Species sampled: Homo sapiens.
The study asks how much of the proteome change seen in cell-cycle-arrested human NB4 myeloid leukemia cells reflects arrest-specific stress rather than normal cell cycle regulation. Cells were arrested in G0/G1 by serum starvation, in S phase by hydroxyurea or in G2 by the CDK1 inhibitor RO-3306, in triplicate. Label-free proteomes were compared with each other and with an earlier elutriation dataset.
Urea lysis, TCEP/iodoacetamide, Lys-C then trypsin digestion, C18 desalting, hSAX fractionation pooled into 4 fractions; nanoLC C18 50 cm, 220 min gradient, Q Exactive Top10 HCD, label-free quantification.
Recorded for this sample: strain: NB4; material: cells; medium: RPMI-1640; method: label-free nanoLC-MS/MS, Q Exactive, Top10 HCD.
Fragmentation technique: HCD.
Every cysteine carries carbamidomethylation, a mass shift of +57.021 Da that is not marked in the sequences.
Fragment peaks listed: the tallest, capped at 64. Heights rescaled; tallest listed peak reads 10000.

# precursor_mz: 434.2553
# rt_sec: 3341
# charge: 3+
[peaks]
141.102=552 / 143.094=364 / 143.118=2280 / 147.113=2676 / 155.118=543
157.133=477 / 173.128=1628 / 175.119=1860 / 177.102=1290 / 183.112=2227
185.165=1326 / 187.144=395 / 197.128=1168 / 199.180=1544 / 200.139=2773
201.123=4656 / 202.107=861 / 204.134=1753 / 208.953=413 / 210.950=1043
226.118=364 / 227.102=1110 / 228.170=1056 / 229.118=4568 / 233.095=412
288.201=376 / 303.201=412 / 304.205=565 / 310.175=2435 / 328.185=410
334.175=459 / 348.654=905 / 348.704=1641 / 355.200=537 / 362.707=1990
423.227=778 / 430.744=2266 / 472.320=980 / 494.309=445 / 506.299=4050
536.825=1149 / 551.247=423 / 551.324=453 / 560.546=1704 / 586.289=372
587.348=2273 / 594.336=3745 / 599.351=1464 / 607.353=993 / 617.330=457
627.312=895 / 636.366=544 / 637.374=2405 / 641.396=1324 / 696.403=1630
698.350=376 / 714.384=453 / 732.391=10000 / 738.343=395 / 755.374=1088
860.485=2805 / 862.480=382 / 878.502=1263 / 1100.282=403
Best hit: LDLVKPEPVYK (confidence 99%)
Modifications: none
Elemental formula: C62H101N13O17
Explained intensity: 47%
Backbone bonds with an ion: 7 of 10
Species: Homo sapiens
Observed mass: 1299.744 Da
Order taken from the database: L3-V4, P6-E7, P8-V9
Fragment matches: 147.113: y1, 197.128: int(PV), 201.123: a2, 227.102: int(PE), 228.170: int(VK), 229.118: b2, 310.175: y2, 328.185: int(DLV), 355.200: int(KPE), 430.744: y7^2+, 506.299: y4, 536.825: y9^2+, 586.289: int(PEPVY), 594.336: y10^2+, 617.330: y5-H2O, 714.384: y6-H2O, 732.391: y6, 860.485: y7